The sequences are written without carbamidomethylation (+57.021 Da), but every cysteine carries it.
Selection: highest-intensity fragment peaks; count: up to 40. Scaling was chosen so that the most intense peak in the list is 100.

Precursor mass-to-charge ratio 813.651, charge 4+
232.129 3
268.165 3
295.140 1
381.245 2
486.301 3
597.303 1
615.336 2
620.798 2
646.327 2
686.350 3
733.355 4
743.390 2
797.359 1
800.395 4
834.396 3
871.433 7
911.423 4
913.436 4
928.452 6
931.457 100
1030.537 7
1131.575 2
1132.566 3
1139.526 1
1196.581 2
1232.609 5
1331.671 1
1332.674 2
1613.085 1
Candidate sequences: {"PGLLSM[+15.9949]ANAGPNTNGSQFFVTTVPTSWLDGR": 0.90}
Elemental formula: C143H219N39O46S
Theoretical neutral mass: 3250.5717 Da
Intensity explained: 90%
Bond coverage: 15 of 30
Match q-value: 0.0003
Protein: Peptidyl-prolyl cis-trans isomerase (SMACR_01404, A0A8S8ZUD7)
Position in protein: 150-180
Taxon: Sordaria macrospora
Precursor neutral mass: 3250.575 Da
Annotation: 931.457 (y8), 871.433 (b9), 1030.537 (y9), 928.452 (b10), 1232.609 (y11), 911.423 (b10-NH3), 800.395 (b8), 913.436 (y8-H2O), 733.355 (y6), 686.350 (b7), 834.396 (y7), 268.165 (b3), 381.245 (b4), 646.327 (y5), 1131.575 (y10), 1332.674 (y12 M+1), 1331.671 (y12), 1139.526 (b12), 295.140 (int FF), 597.303 (b6-H2O)

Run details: This sample is of Sordaria macrospora origin. Sample conditions: strain: R19027 (wild type); genotype: wild type; genome: PRJNA391581; material: mycelium; time: 7 days; medium: BMM liquid medium; method: trypsin digestion, pH 8. enzyme=trypsin.